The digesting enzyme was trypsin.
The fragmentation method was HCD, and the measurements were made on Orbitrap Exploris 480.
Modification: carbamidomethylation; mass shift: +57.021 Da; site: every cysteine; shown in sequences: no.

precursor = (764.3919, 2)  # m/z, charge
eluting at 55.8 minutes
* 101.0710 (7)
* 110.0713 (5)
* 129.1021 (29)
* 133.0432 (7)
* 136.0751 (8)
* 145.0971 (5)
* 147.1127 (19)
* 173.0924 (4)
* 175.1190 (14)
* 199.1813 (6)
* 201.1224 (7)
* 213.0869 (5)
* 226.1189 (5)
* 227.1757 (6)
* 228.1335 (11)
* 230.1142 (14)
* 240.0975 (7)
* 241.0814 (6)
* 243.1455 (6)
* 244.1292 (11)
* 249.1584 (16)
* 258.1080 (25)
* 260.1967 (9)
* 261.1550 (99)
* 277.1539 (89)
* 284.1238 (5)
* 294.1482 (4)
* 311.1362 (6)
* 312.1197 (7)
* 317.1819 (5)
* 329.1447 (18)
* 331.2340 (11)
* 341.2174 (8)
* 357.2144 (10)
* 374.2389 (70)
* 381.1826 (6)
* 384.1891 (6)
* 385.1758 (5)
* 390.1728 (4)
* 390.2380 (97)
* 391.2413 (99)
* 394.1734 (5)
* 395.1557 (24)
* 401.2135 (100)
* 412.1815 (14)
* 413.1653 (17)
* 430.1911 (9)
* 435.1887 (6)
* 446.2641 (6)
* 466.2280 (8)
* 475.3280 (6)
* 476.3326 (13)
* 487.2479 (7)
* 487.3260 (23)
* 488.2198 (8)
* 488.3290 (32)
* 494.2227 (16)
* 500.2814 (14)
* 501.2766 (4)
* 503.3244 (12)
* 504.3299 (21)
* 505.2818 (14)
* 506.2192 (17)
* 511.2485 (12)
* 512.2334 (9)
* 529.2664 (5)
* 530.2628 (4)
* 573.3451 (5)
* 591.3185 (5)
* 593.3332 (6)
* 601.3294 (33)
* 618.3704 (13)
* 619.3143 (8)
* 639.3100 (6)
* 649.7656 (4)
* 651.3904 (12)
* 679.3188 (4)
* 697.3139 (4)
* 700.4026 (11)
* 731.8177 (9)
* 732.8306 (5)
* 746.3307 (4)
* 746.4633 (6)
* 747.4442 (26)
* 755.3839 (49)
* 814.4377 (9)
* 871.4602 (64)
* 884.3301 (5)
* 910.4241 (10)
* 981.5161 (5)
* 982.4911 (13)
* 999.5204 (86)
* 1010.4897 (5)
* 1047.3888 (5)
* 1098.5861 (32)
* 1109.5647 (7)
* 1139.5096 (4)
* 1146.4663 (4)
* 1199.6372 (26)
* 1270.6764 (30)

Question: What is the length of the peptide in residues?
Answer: 14 amino acid residues.

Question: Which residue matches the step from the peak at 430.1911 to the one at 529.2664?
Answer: The spacing of 99.0753 matches valine (V), whose residue mass is 99.0684.

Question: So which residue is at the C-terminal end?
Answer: Arginine, symbol R.

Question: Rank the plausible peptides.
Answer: QEATVQGNVTVPER
Confidence: near certain, 99%

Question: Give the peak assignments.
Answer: 101.07 (a1), 145.10 (int(AT-CO)), 173.09 (int(AT)), 175.12 (y1), 201.12 (int(TV)), 228.13 (int(VQ)), 230.11 (a2), 240.10 (b2-H2O), 241.08 (b2-NH3), 258.11 (b2), 311.14 (b3-H2O), 312.12 (b3-NH3), 329.14 (b3), 384.19 (y3-NH3), 401.21 (y3), 412.18 (b4-H2O), 413.17 (b4-NH3), 430.19 (b4), 500.28 (y4), 511.25 (b5-H2O), 512.23 (b5-NH3), 529.27 (b5), 591.32 (y11-H2O++), 601.33 (y5), 639.31 (b6-H2O), 697.31 (b7-NH3), 700.40 (y6), 755.38 (p-H2O++), 814.44 (y7), 871.46 (y8), 910.42 (b9-NH3), 981.52 (y9-H2O), 982.49 (y9-NH3), 999.52 (y9), 1010.49 (b10-H2O), 1098.59 (y10), 1109.56 (b11-H2O), 1199.64 (y11), 1270.68 (y12)

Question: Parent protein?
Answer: Transmembrane protein (RL3767, Q1MCS3, Rhizobium johnstonii), residues 703 to 716 (shared; other genes: 16).

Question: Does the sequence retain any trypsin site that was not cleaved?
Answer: No, none.